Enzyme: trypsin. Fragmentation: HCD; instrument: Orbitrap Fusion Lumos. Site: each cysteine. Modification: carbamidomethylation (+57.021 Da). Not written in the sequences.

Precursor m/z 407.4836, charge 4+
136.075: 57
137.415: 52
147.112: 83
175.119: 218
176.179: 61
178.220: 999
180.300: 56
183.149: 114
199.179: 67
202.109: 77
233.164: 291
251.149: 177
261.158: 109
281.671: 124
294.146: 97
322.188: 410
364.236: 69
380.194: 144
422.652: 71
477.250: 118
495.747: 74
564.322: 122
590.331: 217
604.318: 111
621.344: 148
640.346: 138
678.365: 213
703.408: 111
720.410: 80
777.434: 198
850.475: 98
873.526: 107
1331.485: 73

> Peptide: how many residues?
It has 12 residues.

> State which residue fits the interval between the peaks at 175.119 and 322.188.
The observed gap, 147.069, agrees with the residue mass of phenylalanine (F), 147.068.

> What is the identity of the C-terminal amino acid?
Arginine, i.e. R.

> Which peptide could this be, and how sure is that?
FLLHEPIVNK[+114.0429]FR, high

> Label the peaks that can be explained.
y1 = 175.12; y2 = 322.19; y3 = 564.32; y4 = 678.37; y5 = 777.43; b2 = 261.16; b5 = 640.35; b7 = 850.48; a2 = 233.16; LLH internal = 364.24; LHE internal = 380.19

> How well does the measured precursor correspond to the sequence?
From the calculated m/z, 407.4833, an error of +0.7 ppm follows.

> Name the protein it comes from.
Pescadillo homolog (PES1, O00541), residues 72 to 83.

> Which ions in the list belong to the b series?
b2, b5 and b7.